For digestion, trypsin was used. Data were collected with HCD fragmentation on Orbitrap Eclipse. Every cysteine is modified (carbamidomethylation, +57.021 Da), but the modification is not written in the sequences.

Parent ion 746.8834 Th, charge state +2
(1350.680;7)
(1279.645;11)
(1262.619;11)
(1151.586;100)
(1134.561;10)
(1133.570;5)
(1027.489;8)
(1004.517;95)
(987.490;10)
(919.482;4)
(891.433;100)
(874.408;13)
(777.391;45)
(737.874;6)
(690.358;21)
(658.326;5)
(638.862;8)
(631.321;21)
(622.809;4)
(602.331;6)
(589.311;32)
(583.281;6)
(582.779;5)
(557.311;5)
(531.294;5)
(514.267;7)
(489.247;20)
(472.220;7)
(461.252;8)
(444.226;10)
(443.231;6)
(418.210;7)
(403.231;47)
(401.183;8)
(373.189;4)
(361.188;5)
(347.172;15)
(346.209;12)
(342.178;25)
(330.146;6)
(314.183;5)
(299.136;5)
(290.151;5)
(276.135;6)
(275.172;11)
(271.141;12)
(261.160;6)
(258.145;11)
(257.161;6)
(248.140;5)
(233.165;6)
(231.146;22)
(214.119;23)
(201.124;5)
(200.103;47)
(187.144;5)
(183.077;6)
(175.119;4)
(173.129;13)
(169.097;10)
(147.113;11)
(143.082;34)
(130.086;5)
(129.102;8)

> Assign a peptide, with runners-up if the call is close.
AAAQFLNSTWGAQK, 99%

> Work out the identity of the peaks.
147.113	y1
275.172	y2
346.209	y3
403.231	y4
589.311	y5
690.358	y6
777.391	y7
891.433	y8
1004.517	y9
1151.586	y10
1279.645	y11
1350.680	y12
143.082	b2
214.119	b3
342.178	b4
489.247	b5
602.331	b6
129.102	y1-H2O
130.086	y1-NH3
257.161	y2-H2O
258.145	y2-NH3
874.408	y8-NH3
987.490	y9-NH3
1133.570	y10-H2O
1134.561	y10-NH3
1262.619	y11-NH3
631.321	y11-H2O 2+
472.220	b5-NH3
314.183	a4
461.252	a5
737.874	prec-H2O 2+
200.103	internal AQ
233.165	internal FL-CO
248.140	internal QF-CO
261.160	internal FL
271.141	internal AAQ
276.135	internal QF
347.172	internal AQF
418.210	internal AAQF

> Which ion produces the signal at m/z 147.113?
The peak at m/z 147.113 is the ion y1, which here means the last residue (K), charge 1+.